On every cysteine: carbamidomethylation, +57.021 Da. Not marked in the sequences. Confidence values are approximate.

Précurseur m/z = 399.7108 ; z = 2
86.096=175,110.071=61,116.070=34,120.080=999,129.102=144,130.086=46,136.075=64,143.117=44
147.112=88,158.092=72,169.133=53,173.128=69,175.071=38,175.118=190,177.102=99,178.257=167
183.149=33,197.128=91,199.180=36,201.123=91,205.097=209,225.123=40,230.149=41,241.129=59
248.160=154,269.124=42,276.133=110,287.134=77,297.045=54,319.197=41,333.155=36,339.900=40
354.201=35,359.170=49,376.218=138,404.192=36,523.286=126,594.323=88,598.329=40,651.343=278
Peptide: FGAFGATK (confidence 99%)
Monoisotopic mass: 797.4072 Da | Precursor error: -0.2 ppm | Matched intensity: 61% | Backbone bonds with an ion: 7 of 7 | Measured neutral mass: 797.407 Da | Stretches of unproven order: none
Peak annotations:
86.096=175 n/a,110.071=61 n/a,116.070=34 n/a,120.080=999 Imm-F,129.102=144 y1-18,130.086=46 y1-17,136.075=64 n/a,143.117=44 n/a
147.112=88 y1,158.092=72 n/a,169.133=53 n/a,173.128=69 n/a,175.071=38 n/a,175.118=190 n/a,177.102=99 a2,178.257=167 n/a
183.149=33 n/a,197.128=91 n/a,199.180=36 n/a,201.123=91 n/a,205.097=209 b2,225.123=40 n/a,230.149=41 y2-18,241.129=59 n/a
248.160=154 y2,269.124=42 n/a,276.133=110 b3,287.134=77 n/a,297.045=54 n/a,319.197=41 y3,333.155=36 internal GAFG,339.900=40 n/a
354.201=35 n/a,359.170=49 n/a,376.218=138 y4,404.192=36 n/a,523.286=126 y5,594.323=88 y6,598.329=40 n/a,651.343=278 y7

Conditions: Digestion protease: trypsin. Measured on Orbitrap Fusion Lumos (HCD).